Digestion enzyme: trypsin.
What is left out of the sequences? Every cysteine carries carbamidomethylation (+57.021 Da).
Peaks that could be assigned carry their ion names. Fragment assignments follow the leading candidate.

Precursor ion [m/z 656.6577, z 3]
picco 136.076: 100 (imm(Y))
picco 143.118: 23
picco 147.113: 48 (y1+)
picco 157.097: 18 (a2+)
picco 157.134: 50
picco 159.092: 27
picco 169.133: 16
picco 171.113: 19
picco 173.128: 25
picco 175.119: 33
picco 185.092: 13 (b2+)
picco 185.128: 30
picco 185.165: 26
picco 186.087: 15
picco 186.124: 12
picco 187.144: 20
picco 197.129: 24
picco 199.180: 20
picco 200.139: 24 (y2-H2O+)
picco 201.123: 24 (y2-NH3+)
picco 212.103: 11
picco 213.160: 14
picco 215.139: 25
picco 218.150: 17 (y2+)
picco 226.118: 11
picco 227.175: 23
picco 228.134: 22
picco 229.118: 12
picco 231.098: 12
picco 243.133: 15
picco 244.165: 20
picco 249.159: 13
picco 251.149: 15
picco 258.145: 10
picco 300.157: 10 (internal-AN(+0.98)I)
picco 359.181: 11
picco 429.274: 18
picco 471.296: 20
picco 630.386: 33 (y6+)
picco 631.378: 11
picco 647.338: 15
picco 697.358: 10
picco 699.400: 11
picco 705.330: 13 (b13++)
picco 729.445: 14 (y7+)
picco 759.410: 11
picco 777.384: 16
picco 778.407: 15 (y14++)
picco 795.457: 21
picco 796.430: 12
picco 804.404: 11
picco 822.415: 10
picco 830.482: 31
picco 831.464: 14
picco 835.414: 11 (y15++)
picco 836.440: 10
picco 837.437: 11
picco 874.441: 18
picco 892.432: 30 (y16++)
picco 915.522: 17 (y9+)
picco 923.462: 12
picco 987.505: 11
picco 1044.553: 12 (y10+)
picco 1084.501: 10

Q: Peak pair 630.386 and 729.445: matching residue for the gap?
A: The gap amounts to 99.059; the matching residue is valine (V) at residue mass 99.068.

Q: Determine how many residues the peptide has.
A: 18 residues in total.

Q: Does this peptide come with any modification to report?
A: Yes, the peptide carries deamidation on N14.

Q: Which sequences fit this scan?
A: SPNNYGKYEDAVAN(+0.98)ILAK
Estimated confidence: 0.95

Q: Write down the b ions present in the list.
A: b2 and b13.